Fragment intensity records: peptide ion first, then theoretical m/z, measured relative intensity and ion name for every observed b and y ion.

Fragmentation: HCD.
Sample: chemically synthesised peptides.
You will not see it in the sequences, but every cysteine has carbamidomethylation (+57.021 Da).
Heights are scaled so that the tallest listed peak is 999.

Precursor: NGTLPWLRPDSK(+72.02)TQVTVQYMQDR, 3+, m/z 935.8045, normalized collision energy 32
175.119,999 y1
418.204,183 y3
549.245,214 y4
619.320,41 b11++
712.308,372 y5
840.367,501 y6
939.435,275 y7
1012.497,63 y16++
1040.483,480 y8
1069.039,123 y17++
1139.551,177 y9
1162.079,159 y18++
1194.604,76 b20++
1210.605,857 y19++
1267.610,255 y10
1368.658,99 y11
1437.749,49 b12
1655.806,64 y13

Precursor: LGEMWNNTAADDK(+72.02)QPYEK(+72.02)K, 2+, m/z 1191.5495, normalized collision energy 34
147.113,42 y1
171.113,76 b2
300.155,244 b3
347.229,339 y2
431.196,43 b4
476.271,139 y3
617.275,32 b5
639.335,70 y4
731.318,34 b6
736.388,999 y5
845.361,25 b7
864.446,41 y6
946.409,19 b8
1018.439,16 b17++
1064.562,107 y7
1179.589,74 y8
1294.616,146 y9
1318.537,21 b12
1365.653,146 y10
1436.690,132 y11
1537.738,78 y12
1651.781,49 y13
1765.824,51 y14

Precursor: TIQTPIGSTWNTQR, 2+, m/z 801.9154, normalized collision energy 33
175.119,67 y1
215.139,137 b2
303.178,17 y2
343.198,174 b3
404.225,33 y3
444.245,54 b4
518.268,42 y4
580.296,94 y10++
630.820,18 y11++
704.347,47 y5
805.395,69 y6
892.427,85 y7
949.449,365 y8
1062.533,103 y9
1159.585,999 y10
1260.633,214 y11
1388.692,73 y12